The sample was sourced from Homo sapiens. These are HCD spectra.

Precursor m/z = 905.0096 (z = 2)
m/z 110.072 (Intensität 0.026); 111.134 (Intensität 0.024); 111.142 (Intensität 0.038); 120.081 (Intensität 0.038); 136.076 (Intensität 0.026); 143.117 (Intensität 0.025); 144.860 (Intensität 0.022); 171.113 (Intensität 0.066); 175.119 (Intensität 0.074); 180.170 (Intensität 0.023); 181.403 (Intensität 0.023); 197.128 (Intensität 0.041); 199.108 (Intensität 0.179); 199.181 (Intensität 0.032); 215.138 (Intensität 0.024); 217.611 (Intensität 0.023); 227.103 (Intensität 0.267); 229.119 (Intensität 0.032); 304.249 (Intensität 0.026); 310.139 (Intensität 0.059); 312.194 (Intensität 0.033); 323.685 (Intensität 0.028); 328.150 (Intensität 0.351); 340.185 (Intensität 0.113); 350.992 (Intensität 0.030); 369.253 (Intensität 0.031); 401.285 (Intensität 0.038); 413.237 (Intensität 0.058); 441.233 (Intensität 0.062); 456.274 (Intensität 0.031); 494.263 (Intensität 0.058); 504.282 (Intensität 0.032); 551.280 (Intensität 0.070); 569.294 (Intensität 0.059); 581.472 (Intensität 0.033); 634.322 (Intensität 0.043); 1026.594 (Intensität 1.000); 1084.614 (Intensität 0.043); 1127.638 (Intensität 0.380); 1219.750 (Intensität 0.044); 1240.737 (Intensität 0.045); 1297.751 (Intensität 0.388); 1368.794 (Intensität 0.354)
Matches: {"TPEIAGLTPSQALEIIR": 0.99}
Chemical formula: C80H137N21O26 | From protein: Guanidino acid hydrolase, mitochondrial (AGMAT, Q9BSE5) | Protein positions: 290-306 | Taxon: Homo sapiens | Order taken from the database: T1-P2, P9-E14
Annotated peaks:
ion	m/z
a2	171.11
y1	175.12
int(LT-H2O)	197.13
b2	199.11
int(LT)	215.14
int(PE)	227.10
b3-H2O	310.14
int(LTP)	312.19
b3	328.15
int(PEI)	340.19
y3	401.29
a4	413.24
b4	441.23
y8-H2O++	456.27
b5-H2O	494.26
b6-H2O	551.28
b6	569.29
y9	1026.59
y10	1127.64
y11	1240.74
y12	1297.75
y13	1368.79